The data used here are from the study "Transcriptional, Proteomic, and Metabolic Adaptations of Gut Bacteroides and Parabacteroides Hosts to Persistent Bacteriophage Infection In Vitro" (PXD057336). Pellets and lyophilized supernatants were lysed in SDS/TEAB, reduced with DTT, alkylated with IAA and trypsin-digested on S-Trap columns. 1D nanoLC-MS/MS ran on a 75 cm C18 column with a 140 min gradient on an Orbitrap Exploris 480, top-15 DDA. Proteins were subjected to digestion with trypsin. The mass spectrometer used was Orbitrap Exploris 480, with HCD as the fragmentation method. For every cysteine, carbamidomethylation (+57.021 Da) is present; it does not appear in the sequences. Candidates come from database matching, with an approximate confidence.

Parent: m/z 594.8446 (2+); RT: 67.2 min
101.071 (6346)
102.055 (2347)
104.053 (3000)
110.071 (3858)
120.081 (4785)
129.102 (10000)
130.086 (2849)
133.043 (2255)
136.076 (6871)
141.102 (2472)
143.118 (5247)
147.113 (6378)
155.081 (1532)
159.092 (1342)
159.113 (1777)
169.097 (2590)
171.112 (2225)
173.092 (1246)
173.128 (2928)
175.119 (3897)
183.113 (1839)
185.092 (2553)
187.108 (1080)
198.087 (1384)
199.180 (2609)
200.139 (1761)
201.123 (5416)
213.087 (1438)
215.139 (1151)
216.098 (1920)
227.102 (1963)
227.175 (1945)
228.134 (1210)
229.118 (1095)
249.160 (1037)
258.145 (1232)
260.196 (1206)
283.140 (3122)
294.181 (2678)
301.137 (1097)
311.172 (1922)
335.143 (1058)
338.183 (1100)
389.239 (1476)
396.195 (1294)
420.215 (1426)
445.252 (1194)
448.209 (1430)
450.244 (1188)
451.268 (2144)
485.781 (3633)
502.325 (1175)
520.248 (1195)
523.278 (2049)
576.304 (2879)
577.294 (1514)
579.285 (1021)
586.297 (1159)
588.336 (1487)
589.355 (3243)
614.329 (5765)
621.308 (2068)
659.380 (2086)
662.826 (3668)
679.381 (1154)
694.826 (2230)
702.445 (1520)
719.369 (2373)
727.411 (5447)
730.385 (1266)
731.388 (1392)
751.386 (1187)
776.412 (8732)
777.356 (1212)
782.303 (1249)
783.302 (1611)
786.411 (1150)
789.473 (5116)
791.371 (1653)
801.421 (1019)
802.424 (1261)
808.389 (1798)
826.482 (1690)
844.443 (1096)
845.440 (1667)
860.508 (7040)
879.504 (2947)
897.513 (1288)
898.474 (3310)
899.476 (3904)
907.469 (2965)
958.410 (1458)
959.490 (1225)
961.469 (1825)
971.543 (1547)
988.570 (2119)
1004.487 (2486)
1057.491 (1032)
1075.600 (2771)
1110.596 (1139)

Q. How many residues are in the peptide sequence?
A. It contains 11 residues.

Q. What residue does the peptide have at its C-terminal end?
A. It is lysine (K).

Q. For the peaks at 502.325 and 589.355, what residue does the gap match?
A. Taking the difference yields 87.030, in agreement with serine (S), residue mass 87.032.

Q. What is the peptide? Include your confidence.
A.
#1 LSQASLSLLEK, probability 99%

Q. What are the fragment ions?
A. 147.113 [y1 +K]; 389.239 [y3 +LE]; 502.325 [y4 +L]; 589.355 [y5 +S]; 702.445 [y6 +L]; 789.473 [y7 +S]; 860.508 [y8 +A]; 988.570 [y9 +Q]; 1075.600 [y10 +S]; 201.123 [b2 +LS]; 129.102 [y1-H2O]; 130.086 [y1-NH3]; 258.145 [y2-H2O]; 971.543 [y9-NH3]; 485.781 [y9-H2O 2+]; 183.113 [b2-H2O]; 311.172 [b3-H2O]; 173.128 [a2]; 101.071 [immonium Q]; 102.055 [immonium E]
Apparently also in the isolation window: DPSNSEKEAVLYIYR (3+), giving 175.119 [y1]; 213.087 [b2]; 338.183 [y2]; 451.268 [y3]; 614.329 [y4]; 727.411 [y5]; 826.482 [y6]; 897.513 [y7]; 958.410 [b9]